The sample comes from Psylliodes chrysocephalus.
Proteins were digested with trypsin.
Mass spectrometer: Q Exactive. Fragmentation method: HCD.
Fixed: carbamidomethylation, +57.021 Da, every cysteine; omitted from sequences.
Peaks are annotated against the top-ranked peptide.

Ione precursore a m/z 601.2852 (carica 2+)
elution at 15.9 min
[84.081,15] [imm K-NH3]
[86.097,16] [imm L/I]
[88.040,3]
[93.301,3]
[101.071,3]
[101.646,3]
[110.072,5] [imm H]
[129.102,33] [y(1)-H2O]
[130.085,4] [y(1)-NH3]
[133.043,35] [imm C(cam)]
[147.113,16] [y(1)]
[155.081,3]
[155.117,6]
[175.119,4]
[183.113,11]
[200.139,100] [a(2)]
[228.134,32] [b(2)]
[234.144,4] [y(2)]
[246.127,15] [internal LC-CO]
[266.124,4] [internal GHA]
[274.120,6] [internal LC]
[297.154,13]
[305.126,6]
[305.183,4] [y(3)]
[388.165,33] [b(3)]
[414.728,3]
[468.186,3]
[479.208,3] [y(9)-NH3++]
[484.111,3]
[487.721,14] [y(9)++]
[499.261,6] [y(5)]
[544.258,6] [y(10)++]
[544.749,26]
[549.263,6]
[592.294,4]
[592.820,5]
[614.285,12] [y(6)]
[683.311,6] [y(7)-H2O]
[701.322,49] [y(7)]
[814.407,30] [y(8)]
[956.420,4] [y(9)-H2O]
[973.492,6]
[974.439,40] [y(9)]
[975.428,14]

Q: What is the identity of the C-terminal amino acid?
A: Lysine [K].

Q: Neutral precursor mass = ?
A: First m/z − 1.00728, then × 2: 1200.556 Da.

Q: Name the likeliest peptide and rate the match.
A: NLCISN(deam)GHASK
Confidence: confident, 99%

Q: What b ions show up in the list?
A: b2 and b3.

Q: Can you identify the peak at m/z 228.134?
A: m/z 228.134 is assigned as b(2), that is, the first 2 residues (NL), charge 1+.

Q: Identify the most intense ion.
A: The peak at m/z 200.139 belongs to a(2), i.e. the first 2 residues (NL), charge 1+, minus CO.